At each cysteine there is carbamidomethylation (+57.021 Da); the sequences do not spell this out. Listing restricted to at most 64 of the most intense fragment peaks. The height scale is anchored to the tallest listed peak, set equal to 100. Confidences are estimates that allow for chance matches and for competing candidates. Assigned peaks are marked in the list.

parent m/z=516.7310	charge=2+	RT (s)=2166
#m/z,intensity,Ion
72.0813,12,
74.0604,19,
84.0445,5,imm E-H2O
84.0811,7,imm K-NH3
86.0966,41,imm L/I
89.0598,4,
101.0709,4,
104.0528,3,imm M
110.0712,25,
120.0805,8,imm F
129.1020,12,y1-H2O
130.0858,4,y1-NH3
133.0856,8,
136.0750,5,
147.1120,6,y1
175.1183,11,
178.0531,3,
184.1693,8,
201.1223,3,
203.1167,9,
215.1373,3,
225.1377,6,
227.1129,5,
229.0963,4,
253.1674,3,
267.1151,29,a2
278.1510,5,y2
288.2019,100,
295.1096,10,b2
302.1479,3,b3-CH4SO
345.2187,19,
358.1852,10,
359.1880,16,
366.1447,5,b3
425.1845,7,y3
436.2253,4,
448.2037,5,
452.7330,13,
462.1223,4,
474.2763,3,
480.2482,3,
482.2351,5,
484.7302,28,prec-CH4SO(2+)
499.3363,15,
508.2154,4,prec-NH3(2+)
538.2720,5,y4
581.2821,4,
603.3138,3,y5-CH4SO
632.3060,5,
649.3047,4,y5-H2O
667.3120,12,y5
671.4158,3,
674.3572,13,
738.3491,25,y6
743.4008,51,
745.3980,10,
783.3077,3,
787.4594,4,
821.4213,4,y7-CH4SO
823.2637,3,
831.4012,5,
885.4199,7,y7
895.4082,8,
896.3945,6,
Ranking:
#1 M(ox)FAEIM(ox)MK (0.95)
Molecular formula: C44H73N9O13S3
Explained intensity: 35%
Protein match: U4/U6 small nuclear ribonucleoprotein Prp31 (PRPF31, Q8WWY3)
Stretches of unproven order: none

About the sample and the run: Organism of origin: Homo sapiens. Experimental condition: strain: HEK293T; material: immunoprecipitated Flag-tagged G6PD (gel band); extract: anti-Flag immunoprecipitation, in-gel tryptic digest. Protease: trypsin. For these measurements the instrument was Q Exactive and fragmentation was done by HCD.